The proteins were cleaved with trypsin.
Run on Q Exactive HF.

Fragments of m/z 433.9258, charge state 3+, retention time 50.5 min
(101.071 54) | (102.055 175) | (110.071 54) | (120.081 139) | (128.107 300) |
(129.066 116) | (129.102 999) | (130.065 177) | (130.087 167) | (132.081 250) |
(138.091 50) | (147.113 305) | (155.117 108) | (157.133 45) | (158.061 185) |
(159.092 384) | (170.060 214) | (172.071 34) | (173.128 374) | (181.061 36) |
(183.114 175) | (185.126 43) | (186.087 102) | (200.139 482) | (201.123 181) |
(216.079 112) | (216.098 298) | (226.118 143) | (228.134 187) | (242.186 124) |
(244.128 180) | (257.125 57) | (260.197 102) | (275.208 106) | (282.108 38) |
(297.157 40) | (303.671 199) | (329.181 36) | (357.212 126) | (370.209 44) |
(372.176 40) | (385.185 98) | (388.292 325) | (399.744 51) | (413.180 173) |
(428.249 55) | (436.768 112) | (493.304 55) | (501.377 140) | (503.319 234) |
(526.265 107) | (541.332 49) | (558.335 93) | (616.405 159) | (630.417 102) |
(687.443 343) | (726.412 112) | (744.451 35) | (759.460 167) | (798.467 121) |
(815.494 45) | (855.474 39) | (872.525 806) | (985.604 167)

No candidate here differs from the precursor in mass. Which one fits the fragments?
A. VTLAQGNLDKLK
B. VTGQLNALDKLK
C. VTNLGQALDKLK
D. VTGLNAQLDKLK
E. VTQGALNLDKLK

Option C. The b and y ion matches total 6 for A, 7 for B, 13 for C, 8 for D and 7 for E.

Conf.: 0.99
Assigned peaks: 101.071 imm Q; 129.102 y1-H2O; 130.087 y1-NH3; 147.113 y1; 173.128 a2; 183.114 b2-H2O; 201.123 b2; 242.186 y2-H2O; 257.125 internal GQA; 260.197 y2; 297.157 b3-H2O; 329.181 internal TNL; 357.212 internal LDK; 370.209 internal LGQA; 388.292 y3; 399.744 y7-NH3++; 428.249 b4; 436.768 y8++; 493.304 y9++; 503.319 y4; 541.332 y10-H2O++; 616.405 y5; 687.443 y6; 798.467 y7-NH3; 815.494 y7; 872.525 y8; 985.604 y9